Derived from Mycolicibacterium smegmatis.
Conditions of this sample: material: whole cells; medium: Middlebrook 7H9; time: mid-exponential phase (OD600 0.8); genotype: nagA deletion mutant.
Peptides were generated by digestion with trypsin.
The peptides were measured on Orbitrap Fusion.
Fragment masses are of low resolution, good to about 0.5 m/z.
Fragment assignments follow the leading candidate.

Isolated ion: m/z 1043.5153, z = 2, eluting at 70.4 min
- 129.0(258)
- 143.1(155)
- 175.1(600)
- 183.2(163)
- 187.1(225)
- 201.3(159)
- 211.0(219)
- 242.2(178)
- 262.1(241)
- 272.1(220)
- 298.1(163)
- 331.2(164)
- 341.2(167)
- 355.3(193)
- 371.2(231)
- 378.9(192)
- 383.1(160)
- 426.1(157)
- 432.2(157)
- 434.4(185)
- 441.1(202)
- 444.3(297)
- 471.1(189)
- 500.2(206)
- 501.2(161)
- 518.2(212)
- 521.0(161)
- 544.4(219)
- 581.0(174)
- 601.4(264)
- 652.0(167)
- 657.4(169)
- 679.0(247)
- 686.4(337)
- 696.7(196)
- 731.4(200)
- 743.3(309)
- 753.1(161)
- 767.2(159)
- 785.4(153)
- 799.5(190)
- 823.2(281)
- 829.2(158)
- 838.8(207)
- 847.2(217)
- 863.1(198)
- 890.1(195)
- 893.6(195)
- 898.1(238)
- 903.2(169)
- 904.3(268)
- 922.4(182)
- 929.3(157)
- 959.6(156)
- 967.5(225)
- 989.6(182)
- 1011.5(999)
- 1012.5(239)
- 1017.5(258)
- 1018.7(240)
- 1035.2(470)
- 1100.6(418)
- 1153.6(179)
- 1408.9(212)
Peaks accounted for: {"y1": 175.1, "y3": 331.2, "y4": 432.2, "y8": 847.2, "y10": 1017.5, "b5": 444.3, "b8": 785.4, "b9": 922.4, "y7-NH3": 743.3, "b5-H2O": 426.1, "b8-H2O": 767.2, "y9 or b9-H2O": 904.3}
Assignment: GDGVDVLEHM(ox)IGSNTLTGVR, very strong, 99%
Chemical formula: C86H144N26O32S
Calculated mass: 2085.0161 Da
Intensity explained: 20%
Cleavages seen: 8 of 19
From protein: tRNA (guanine-N(7)-)-methyltransferase (trmB, I7G1F8)
Taxon: Mycolicibacterium smegmatis
Measured neutral mass: 2085.016 Da
Order not shown by the fragments: G1-D5, V6-E8, I11-G12, S13-L16, G18-V19